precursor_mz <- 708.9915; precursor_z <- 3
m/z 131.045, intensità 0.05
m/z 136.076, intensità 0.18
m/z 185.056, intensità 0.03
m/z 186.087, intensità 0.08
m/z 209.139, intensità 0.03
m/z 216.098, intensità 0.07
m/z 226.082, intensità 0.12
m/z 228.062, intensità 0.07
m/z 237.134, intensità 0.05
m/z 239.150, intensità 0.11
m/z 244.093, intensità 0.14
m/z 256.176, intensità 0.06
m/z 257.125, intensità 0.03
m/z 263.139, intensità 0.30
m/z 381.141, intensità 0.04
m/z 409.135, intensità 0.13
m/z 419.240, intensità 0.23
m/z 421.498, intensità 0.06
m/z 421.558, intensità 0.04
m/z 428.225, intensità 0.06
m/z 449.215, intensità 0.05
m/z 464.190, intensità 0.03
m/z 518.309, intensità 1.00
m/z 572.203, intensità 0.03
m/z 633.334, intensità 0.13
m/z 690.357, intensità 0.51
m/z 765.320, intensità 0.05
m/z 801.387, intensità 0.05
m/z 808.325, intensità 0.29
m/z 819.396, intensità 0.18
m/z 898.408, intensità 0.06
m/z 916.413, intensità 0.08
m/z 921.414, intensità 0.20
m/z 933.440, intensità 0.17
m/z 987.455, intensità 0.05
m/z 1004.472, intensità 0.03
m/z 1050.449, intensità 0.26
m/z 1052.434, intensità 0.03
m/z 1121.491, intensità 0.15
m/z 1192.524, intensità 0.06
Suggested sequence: (carb)-SDYYHVLEAANEGDVRPF
Chance of being right: 99%
PTMs: carbamylation on the N-terminus | Mass error: -1.0 ppm | Bond coverage: 14 of 17 | Protein: Protein adenylyltransferase FICD (FICD, Q9BVA6) | Measured neutral mass: 2123.953 Da | Residues whose order the peaks leave open: D2-Y3, H5-V6, P17-F18
Explained peaks: b1 131.05, Imm-Y 136.08, int AN 186.09, int HV-CO 209.14, int NE-CO 216.10, int NE-H2O 226.08, b2-H2O 228.06, int HV 237.13, int NE 244.09, int VR 256.18, int AAN 257.13, y2 263.14, a3 381.14, b3 409.14, y3 419.24, int GDVR 428.23, int YYH 464.19, y4 518.31, b4 572.20, y5 633.33, y6 690.36, y7-H2O 801.39, b6 808.33, y7 819.40, y8-NH3 916.41, b7 921.41, y8 933.44, y9-NH3 987.46, y9 1004.47, b8 1050.45, b9 1121.49, b10 1192.52

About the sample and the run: The sample was obtained from Homo sapiens. Experimental condition: method: LC-MS/MS Q Exactive. Fragmented by HCD.